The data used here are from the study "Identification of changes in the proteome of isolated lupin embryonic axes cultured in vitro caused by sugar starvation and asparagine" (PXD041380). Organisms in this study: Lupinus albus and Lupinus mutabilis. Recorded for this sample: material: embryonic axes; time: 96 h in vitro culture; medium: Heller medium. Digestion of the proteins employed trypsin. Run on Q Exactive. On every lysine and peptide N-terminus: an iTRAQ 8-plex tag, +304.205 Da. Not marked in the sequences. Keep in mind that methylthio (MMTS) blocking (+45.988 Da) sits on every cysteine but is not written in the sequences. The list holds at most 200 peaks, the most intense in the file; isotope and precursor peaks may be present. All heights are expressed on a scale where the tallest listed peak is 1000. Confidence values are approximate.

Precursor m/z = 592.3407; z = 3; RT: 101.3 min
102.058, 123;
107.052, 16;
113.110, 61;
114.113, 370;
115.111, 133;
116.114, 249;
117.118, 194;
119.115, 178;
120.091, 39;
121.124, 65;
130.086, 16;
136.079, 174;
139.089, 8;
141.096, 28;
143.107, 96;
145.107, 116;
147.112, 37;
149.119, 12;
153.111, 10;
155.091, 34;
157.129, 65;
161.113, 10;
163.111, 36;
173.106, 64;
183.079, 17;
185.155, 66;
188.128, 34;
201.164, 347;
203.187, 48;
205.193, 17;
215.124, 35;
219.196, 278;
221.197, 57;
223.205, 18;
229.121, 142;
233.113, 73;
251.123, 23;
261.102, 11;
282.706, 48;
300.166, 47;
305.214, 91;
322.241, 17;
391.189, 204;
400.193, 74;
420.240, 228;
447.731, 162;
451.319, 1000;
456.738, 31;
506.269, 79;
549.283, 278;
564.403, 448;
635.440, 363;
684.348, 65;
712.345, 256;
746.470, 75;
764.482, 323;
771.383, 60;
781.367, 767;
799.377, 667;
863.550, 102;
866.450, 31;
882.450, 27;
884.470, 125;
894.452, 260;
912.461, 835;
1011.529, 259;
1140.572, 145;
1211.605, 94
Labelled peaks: 451.319 y1 +K; 564.403 y2 +L; 282.706 y2 2+; 635.440 y3 +A; 764.482 y4 +E; 863.550 y5 +V; 420.240 b1 +D; 549.283 b2 +E; 712.345 b3 +Y; 799.377 b4 +S; 912.461 b5 +L; 1011.529 b6 +V; 1140.572 b7 +E; 1211.605 b8 +A; 746.470 y4-H2O; 781.367 b4-H2O; 894.452 b5-H2O; 684.348 a3; 771.383 a4; 884.470 a5; 229.121 VE internal; 305.214 cleaved tag; 113.110 reporter; 114.113 reporter; 115.111 reporter; 116.114 reporter; 117.118 reporter; 119.115 reporter
Assignment: DEYSLVEALK - secure
PTMs: only the fixed ones | Theoretical neutral mass: 1773.9974 Da | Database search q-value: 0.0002 | Precursor neutral mass: 1774.000 Da | Order not shown by the fragments: none